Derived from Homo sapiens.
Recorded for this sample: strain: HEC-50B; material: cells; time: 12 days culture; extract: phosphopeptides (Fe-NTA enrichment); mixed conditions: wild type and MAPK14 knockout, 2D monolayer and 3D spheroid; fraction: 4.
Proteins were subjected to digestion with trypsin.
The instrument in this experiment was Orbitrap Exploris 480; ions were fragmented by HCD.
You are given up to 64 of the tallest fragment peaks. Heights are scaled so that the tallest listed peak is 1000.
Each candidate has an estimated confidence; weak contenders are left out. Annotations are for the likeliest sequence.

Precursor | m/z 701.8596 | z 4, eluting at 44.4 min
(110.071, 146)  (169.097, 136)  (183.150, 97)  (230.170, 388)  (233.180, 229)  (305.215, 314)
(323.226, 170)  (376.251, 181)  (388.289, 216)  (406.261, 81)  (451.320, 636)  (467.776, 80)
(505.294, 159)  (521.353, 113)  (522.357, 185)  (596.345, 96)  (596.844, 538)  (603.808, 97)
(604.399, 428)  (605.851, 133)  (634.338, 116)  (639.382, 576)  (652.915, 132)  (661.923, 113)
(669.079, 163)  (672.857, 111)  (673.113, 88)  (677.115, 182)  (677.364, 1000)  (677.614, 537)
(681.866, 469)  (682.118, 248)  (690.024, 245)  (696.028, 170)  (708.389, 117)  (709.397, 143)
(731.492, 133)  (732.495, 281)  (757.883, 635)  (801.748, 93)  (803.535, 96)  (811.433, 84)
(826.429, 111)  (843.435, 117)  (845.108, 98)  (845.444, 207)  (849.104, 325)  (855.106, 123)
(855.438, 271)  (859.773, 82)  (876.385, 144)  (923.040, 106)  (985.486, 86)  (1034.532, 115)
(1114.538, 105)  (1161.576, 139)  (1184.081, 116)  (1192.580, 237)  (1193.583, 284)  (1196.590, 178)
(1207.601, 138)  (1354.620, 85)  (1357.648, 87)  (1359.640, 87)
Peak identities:
451.320,y_1 +K[TMTpro]
639.382,y_3 +GM
811.433,y_5 +GD
985.486,y_7 +SS
1114.538,y_8 +E
757.883,y_11 2+ +PFR
376.251,b_1 +[TMTpro]-A
505.294,b_2 +E
634.338,b_3 +E
596.844,b_6-H3PO4 2+
1034.532,b_14-H3PO4 2+
677.364,p-H3PO4 4+
305.215,tag ion
677.614,p-H3PO4 4+ iso1
Rank 1: [TMTpro]-AEEGK[TMTpro]S[Phospho]PFRESSGDGMK[TMTpro] (very strong, 99%)
Modified residues: a TMTpro tag on the N-terminus, a TMTpro tag on K5, phosphorylation on S6 and a TMTpro tag on K17; Molecular formula: C98[13C]21H194N25[15N]6O41PS; Precursor mass error: +2.1 ppm; Backbone bonds with an ion: 9 of 16; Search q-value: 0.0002; From protein: Zinc finger protein 609 (ZNF609, O15014); Residues: 753-769; Precursor neutral mass: 2803.409 Da; Order not shown by the fragments: G4-S6, P7-R9, G13-D14, G15-M16